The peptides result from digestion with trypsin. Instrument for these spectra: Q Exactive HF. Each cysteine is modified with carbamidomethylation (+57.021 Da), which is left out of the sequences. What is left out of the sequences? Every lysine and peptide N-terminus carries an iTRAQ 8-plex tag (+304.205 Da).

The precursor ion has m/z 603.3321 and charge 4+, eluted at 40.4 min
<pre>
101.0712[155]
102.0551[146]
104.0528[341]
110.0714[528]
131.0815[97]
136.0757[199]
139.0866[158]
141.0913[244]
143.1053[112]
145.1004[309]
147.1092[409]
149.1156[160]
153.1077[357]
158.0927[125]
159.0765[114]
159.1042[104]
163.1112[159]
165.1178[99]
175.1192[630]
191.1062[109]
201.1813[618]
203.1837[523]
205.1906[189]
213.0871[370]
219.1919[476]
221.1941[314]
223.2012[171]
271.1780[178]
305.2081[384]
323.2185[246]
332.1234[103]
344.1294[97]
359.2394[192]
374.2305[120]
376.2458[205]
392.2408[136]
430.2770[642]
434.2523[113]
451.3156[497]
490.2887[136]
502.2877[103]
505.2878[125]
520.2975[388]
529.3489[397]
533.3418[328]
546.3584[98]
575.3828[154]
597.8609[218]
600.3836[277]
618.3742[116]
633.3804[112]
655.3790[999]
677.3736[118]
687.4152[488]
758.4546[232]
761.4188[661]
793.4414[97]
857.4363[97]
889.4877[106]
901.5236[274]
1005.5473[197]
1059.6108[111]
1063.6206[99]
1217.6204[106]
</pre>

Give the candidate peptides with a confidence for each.
SQIKEDPDMASAVAAIR
Est. probability: 99%

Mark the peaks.
ion	m/z
imm Q	101.0712
imm E	102.0551
imm M	104.0528
internal AS-CO	131.0815
y1-NH3	158.0927
internal AS	159.0765
y1	175.1192
internal DP	213.0871
y2-NH3	271.1780
y3	359.2394
b1	392.2408
y4	430.2770
b2-H2O	502.2877
b2	520.2975
y5	529.3489
b4++	533.3418
b5++	597.8609
y6	600.3836
b3	633.3804
b6++	655.3790
internal KED	677.3736
y7	687.4152
y8	758.4546
b8++	761.4188
y9	889.4877

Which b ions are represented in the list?
b1, b2, b3, b4, b5, b6 and b8.

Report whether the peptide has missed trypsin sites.
1, after K4.

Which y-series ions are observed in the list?
y1, y3, y4, y5, y6, y7, y8 and y9.

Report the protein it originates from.
Translation initiation factor eIF2B subunit alpha (EIF2B1, A0A452EQN6), residues 12 to 28.